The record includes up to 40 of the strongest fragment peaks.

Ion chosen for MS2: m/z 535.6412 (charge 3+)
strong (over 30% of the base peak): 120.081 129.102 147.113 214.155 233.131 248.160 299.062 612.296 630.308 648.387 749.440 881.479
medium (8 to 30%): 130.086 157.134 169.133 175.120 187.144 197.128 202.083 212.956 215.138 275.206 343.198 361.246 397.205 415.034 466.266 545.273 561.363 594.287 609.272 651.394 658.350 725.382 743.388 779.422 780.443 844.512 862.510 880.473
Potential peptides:
  QITASELLTSSIITK: confident
Chemical formula: C70H125N17O25 | Bond coverage: 9 of 14 | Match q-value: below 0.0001 | Species: Bos taurus
Peak annotations: 129.10 (y_1-H2O) | 130.09 (y_1-NH3) | 147.11 (y_1) | 187.14 (internal IT-CO) | 197.13 (internal IT-H2O) | 214.16 (a_2) | 215.14 (internal IT) | 248.16 (y_2) | 343.20 (b_3) | 361.25 (y_3) | 397.21 (b_4-NH3) | 561.36 (y_5) | 612.30 (b_6-H2O) | 630.31 (b_6) | 648.39 (y_6) | 725.38 (b_7-H2O) | 743.39 (b_7) | 749.44 (y_7) | 844.51 (y_8-H2O) | 862.51 (y_8)

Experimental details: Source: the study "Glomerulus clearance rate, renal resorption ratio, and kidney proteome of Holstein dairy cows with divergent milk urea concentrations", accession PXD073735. The sample comes from Bos taurus. Sample conditions: strain: German Holstein; material: kidney cortex and medulla; medium: total mixed ration, 15% crude protein. Proteolysis was carried out with trypsin. These spectra were measured on Q Exactive HF.